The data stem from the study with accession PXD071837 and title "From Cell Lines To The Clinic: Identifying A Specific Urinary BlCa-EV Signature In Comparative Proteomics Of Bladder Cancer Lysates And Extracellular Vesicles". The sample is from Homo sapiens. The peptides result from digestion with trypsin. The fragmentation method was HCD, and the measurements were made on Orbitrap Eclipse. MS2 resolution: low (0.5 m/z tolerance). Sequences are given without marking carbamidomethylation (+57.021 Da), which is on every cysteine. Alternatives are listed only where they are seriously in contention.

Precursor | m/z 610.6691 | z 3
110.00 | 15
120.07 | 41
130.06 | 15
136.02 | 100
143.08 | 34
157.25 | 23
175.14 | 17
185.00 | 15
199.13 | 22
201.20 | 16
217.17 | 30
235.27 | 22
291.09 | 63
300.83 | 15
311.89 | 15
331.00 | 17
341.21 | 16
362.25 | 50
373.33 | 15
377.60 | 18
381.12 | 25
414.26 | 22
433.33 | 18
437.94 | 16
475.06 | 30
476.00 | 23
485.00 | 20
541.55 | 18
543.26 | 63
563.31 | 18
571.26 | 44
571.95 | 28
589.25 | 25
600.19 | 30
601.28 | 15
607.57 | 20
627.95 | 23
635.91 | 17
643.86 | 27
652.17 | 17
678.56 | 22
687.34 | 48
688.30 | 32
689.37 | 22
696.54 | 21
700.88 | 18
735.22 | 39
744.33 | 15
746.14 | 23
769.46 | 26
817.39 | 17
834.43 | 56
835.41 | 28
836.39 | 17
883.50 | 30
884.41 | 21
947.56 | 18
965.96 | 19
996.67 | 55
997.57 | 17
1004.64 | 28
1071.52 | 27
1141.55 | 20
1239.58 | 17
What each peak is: 175.14 (y1); 543.26 (y5); 600.19 (y6); 300.83 (y6++); 687.34 (y7); 834.43 (y8); 947.56 (y9); 1004.64 (y10); 1141.55 (y11); 571.26 (y11++); 678.56 (y13++); 735.22 (y14++); 291.09 (b2); 362.25 (b3); 475.06 (b4); 883.50 (b8); 996.67 (b9); 433.33 (b8-H2O++); 110.00 (imm H); 120.07 (imm F); 136.02 (imm Y); 601.28 (y6 iso1); 835.41 (y8 iso1); 884.41 (b8 iso1); 997.57 (b9 iso1)
Proposed sequence: [Formyl]-VYAILTHGIFSGPAISR
Posterior probability: 85%
Close rivals: another sequence or form (confidence 15%)
Molecular formula: C85H132N22O23
Matched intensity: 52%
Bonds covered: 11 of 16
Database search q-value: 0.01
Measured neutral mass: 1828.985 Da
Residues the ladder does not order: V1-Y2, L5-T6, P13-S16